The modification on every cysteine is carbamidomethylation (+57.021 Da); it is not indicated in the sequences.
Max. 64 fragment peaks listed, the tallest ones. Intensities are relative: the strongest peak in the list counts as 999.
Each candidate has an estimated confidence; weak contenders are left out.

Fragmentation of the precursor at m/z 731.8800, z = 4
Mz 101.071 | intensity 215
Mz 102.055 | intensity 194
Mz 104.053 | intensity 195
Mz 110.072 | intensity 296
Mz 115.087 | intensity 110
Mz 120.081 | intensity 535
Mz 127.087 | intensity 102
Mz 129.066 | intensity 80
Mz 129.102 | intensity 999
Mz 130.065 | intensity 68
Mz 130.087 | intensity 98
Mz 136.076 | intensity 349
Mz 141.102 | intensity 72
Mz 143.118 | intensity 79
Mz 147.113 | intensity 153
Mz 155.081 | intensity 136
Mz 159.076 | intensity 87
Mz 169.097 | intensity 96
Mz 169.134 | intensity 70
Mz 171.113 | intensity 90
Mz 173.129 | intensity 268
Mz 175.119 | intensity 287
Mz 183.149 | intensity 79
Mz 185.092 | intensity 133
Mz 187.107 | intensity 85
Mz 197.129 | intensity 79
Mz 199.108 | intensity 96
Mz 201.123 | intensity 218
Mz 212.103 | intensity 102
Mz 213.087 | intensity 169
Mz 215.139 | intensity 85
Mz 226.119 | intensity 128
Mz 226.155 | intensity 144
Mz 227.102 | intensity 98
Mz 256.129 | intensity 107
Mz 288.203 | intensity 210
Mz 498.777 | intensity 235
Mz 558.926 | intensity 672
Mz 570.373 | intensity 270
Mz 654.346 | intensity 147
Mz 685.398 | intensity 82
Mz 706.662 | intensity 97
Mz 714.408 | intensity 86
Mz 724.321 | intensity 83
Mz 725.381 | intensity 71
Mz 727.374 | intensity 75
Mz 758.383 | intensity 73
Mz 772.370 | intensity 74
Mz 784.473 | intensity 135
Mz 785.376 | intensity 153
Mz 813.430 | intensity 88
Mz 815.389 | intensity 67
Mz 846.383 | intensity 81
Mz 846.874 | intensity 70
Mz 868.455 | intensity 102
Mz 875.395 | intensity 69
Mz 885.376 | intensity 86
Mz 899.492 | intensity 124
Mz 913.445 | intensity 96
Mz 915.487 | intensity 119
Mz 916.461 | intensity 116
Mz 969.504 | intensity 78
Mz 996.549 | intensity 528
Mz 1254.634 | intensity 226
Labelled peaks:
147.11 y1 +K
570.37 y5
685.40 y6 +D
784.47 y7 +V
899.49 y8 +D
996.55 y9 +P
498.78 y9++
758.38 b7
916.46 b9 +SA
785.38 b22+++
129.10 y1-H2O
130.09 y1-NH3
226.16 y2-H2O
727.37 p-NH3++++
256.13 SAP internal
654.35 PKIEGE internal
101.07 Q immonium
102.06 E immonium
104.05 M immonium
Leading candidate: MKGNVDISAPKIEGEMQVPDVDIRGPK selected as M+1 (85%)
Organism: Homo sapiens
Order not fixed by the main ion series: M1-I7, S8-A9, P10-V18, I23-P26

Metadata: The sample derives from Homo sapiens. Sample conditions: material: peripheral blood mononuclear cells; treatment: inflammatory stimulation plus dexamethasone; extract: nuclear proteins; method: Q Exactive LC-MS/MS. Digest: trypsin. Peptide fragmentation: HCD.